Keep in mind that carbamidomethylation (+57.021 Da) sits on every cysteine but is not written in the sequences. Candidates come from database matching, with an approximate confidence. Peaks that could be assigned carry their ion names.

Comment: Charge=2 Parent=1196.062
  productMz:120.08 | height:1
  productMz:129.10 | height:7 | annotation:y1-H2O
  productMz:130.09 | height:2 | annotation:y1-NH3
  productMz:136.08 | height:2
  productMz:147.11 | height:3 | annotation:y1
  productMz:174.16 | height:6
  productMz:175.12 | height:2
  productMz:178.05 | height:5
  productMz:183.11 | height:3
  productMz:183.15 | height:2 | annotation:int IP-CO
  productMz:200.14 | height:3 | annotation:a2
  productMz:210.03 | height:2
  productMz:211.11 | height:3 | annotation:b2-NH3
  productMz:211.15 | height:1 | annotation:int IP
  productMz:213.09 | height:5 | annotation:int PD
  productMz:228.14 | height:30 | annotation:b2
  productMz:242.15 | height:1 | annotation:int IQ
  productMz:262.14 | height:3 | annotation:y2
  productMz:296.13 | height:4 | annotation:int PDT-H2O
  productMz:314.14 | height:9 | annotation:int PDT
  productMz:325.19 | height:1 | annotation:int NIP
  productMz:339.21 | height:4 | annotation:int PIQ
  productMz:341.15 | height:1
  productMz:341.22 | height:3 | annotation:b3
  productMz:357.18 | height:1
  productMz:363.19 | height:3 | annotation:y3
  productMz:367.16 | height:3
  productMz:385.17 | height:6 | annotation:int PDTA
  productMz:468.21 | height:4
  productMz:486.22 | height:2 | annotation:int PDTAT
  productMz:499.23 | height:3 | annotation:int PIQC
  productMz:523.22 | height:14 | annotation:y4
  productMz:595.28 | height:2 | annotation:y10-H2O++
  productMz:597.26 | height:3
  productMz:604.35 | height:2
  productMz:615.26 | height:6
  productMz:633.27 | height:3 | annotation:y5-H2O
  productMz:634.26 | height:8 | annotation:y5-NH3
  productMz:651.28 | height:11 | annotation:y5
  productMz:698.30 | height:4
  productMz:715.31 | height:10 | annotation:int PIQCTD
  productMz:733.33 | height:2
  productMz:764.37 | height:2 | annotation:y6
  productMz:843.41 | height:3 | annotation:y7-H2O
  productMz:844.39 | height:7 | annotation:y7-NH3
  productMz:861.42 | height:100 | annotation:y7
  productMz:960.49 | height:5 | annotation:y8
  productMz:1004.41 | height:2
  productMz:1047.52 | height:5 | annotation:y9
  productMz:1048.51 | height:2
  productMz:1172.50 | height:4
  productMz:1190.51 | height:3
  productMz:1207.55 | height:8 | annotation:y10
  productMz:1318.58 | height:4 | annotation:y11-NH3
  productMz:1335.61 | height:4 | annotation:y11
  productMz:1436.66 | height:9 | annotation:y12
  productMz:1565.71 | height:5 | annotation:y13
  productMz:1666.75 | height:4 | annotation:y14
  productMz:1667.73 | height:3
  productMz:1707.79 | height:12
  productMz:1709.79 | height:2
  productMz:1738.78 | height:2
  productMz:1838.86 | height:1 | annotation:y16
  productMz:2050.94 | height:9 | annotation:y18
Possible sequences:
* LNIPDTATETQCSVPIQCTDK (99%)
Modifications: only the fixed ones | Chemical formula: C98H163N27O38S2 | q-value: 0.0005 | Species: Homo sapiens | Residues the ladder does not order: L1-N2, P4-D5, T6-A7

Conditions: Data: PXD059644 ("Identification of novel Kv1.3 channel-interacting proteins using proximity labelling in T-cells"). The biological material was derived from Homo sapiens. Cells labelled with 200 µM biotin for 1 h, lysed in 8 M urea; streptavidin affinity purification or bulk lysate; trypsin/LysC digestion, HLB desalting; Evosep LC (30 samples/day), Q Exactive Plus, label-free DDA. Enzymatic digestion was performed using trypsin. Fragment peaks have been charge-reduced to 1+ wherever their charge could be determined.